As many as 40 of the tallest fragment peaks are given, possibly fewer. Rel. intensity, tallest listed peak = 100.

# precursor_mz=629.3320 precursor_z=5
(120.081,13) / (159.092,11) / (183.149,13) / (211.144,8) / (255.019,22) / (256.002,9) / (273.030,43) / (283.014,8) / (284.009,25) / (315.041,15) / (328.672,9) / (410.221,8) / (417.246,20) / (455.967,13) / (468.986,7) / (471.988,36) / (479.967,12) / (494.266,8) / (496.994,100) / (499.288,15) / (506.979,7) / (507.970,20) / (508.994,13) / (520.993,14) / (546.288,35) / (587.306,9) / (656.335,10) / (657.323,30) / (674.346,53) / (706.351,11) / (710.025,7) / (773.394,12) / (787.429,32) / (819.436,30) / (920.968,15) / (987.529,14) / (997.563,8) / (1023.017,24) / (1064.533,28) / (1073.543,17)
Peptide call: TPLQHELPAWSERPPTFGTPLLQEAQAK
Estimated confidence: 0.90
Modifications: none | Molecular formula: C143H220N38O42 | Calculated mass: 3141.6247 Da | Backbone bonds with an ion: 12 of 27 | Taxon: Homo sapiens | Precursor neutral mass: 3141.624 Da
Annotation: 674.346 = y6, 546.288 = y5, 787.429 = y7, 819.436 = b7, 657.323 = y6-NH3, 1064.533 = b19-H2O(2+), 1023.017 = b18(2+), 417.246 = y4, 1073.543 = b19(2+), 499.288 = y9(2+), 920.968 = b16(2+), 987.529 = b9, 183.149 = PL-CO internal, 120.081 = Imm-F, 773.394 = b13(2+), 706.351 = b6, 159.092 = Imm-W, 656.335 = y6-H2O, 328.672 = y6-H2O(2+), 587.306 = b10(2+), 211.144 = PL internal, 410.221 = b7(2+), 494.266 = b9(2+), 997.563 = y9

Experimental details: This sample is of Homo sapiens origin. The digesting enzyme was trypsin. Fragmentation technique: HCD.